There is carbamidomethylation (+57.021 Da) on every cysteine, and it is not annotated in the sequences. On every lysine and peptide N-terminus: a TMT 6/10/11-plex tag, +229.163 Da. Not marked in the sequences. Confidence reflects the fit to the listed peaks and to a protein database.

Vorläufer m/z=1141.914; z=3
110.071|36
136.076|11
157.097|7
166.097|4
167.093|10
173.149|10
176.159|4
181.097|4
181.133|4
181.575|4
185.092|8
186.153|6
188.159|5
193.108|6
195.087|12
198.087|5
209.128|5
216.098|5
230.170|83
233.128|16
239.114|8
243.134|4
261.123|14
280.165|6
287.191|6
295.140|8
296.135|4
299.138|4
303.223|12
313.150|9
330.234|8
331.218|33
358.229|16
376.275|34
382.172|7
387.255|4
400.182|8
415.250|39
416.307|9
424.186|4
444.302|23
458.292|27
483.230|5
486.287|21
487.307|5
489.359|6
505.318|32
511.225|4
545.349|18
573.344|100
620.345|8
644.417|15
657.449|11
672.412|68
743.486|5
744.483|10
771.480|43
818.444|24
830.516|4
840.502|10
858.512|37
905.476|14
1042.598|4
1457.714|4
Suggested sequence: TLEVVSPSQSVTGSAGHTPYYQSPTDEK (90%)
Modifications: only the fixed ones
Intensity explained: 77%
Bonds covered: 12 of 27
Taxon: Mus musculus
Order taken from the database: P7-S8, Q9-Q22, P24-T25
Annotation:
110.071	imm H
136.076	imm Y
157.097	int. SP-CO
167.093	int. GH-CO
185.092	int. SP
195.087	int. GH
198.087	int. SQ-H2O
216.098	int. SQ
230.170	whole tag
233.128	int. PY-CO
239.114	int. HT
243.134	int. LE
261.123	int. PY
295.140	int. PSQ-H2O
296.135	int. GHT
303.223	a1
313.150	int. PSQ
331.218	b1
376.275	y1
400.182	int. SPSQ
416.307	a2
424.186	int. PYY
444.302	b2
487.307	y2-H2O
505.318	y2
545.349	a3
573.344	b3
620.345	y3
644.417	a4
672.412	b4
743.486	a5
771.480	b5
818.444	y5
830.516	a6
840.502	b6-H2O
858.512	b6
905.476	y6
1042.598	b8

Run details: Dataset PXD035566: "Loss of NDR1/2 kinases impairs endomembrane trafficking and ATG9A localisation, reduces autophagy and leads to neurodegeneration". Sample origin: Mus musculus. Hippocampus lysis, trypsin digestion, TMT 10-plex labelling, pooling, C18 cleanup, sequential TiO2/Fe-NTA phosphoenrichment (flow-through for total proteome), high-pH reversed-phase fractionation; DDA on Orbitrap Eclipse with HCD MS2 or SPS MS3. Proteins were digested with trypsin. These are HCD spectra acquired on Orbitrap Eclipse.